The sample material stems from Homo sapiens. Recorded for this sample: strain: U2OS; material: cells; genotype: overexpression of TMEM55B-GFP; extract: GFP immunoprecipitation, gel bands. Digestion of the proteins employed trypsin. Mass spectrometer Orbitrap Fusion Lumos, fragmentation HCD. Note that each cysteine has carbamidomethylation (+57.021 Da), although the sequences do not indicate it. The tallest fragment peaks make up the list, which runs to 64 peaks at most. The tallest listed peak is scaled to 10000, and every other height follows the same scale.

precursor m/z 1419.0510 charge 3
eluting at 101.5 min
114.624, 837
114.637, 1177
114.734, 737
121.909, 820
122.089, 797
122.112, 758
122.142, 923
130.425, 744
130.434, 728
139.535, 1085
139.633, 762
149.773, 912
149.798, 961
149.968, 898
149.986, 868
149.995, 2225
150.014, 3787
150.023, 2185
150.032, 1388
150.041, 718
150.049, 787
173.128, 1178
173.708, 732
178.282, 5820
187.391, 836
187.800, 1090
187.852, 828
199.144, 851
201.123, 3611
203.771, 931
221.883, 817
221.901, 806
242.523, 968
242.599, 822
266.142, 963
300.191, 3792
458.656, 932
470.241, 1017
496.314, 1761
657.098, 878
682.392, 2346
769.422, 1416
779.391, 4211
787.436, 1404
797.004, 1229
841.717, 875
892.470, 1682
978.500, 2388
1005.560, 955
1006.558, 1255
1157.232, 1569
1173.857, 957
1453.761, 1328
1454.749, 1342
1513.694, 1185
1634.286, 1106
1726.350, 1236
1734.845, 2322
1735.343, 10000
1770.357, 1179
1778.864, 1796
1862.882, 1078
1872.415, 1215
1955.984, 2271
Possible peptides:
- TVVLTWSPPSSLINGETDESSVPELYGYEVLISSTGKDGK (about even, 60%)
Measured neutral mass: 4254.131 Da
Fragment assignments: 779.391 y8+, 300.191 b3+, 201.123 b2+, 978.500 y18++, 682.392 b6-H2O+, 1734.845 y33++, 1955.984 y18+, 496.314 b5-H2O+, 892.470 y9+, 769.422 b7-H2O+, 787.436 b7+, 1453.761 y14+, 1726.350 y33-NH3++, 173.128 a2+, 1862.882 y35-NH3++, 1005.560 y10+